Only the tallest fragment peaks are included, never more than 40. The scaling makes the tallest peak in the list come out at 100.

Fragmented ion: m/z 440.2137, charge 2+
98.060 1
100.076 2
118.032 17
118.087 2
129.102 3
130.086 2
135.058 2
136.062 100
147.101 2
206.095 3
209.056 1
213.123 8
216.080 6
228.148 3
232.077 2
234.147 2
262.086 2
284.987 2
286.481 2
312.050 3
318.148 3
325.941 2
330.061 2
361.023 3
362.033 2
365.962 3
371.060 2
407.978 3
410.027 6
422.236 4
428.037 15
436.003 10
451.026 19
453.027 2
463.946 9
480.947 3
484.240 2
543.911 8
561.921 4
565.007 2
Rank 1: (-17.03)-QNGISYSK - 90%
Chemical formula: C38H58N10O14 | Theoretical neutral mass: 878.4134 Da | Intensity explained: 4% | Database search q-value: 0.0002 | Organism: Escherichia coli | Precursor neutral mass: 878.413 Da | Order not shown by the fragments: Q1-I4, S5-Y6, S7-K8
Peak assignments:
y1-H2O: 129.102
y1-NH3: 130.086
b2-NH3: 209.056
y2: 234.147
y4: 484.240

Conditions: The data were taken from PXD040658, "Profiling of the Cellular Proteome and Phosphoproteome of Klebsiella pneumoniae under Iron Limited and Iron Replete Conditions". Source species: Escherichia coli. Recorded for this sample: strain: ATCC 700721; material: cells; treatment: iron replete (10 µM FeSO4); medium: M9 minimal medium; extract: phosphopeptide enrichment (TiO2). Protein digestion was performed with trypsin. Tandem mass spectra were obtained on Orbitrap Exploris 240 by means of HCD fragmentation.